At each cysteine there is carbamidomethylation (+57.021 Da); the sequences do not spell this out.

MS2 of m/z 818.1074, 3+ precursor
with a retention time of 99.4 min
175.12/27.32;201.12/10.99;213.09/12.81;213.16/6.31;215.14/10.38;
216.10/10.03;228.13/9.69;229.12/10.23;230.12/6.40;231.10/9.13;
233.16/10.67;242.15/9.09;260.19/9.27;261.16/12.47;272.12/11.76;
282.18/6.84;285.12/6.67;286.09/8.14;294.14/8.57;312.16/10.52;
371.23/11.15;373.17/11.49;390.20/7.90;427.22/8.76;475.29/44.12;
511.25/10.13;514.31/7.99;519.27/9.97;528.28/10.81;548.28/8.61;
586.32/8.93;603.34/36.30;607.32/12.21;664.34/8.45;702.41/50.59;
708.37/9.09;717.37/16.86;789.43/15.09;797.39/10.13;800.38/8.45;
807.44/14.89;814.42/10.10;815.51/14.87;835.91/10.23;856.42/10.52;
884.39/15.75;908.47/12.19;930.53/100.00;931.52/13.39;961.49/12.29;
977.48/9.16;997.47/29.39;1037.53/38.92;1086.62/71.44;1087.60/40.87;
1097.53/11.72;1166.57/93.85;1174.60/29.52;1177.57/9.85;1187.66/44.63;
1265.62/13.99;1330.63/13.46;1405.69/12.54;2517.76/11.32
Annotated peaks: TV internal 201.12, TE-H2O internal 213.09, LV internal 213.16, QS internal 216.10, QV internal 228.13, VE internal 229.12, TE internal 231.10, b2 242.15, y2 260.19, GVD internal 272.12, y3-NH3 371.23, TGVD internal 373.17, y4 475.29, b9(2+) 519.27, y5-NH3 586.32, y5 603.34, b5 607.32, y6 702.41, b6 708.37, b7-H2O 789.43, b7 807.44, y15-H2O(2+) 814.42, y7 815.51, b8 908.47, y8 930.53, b9 1037.53, y10 1086.62, b10 1166.57, y11 1187.66, b11 1265.62, b13-H2O 1405.69
Top candidate: LQVEHTVTEEVTGVDLVQSQIK
How sure: probable
Modified residues: none; Molecular formula: C106H178N28O38; Error: +6.0 ppm; Share of listed intensity explained: 63%; Bond coverage: 15 of 21; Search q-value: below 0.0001; Protein: pyruvate carboxylase (MEDL_25754, A0A8S3RTJ0); Organism: Mytilus edulis

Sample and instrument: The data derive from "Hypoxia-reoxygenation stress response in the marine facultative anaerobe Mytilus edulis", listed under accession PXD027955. Sample species: Mytilus edulis. Recorded for this sample: material: digestive gland mitochondria; extract: phosphoprotein enrichment; treatment: normoxic control. Enzyme used for proteolysis: trypsin. Spectra were acquired on Q Exactive.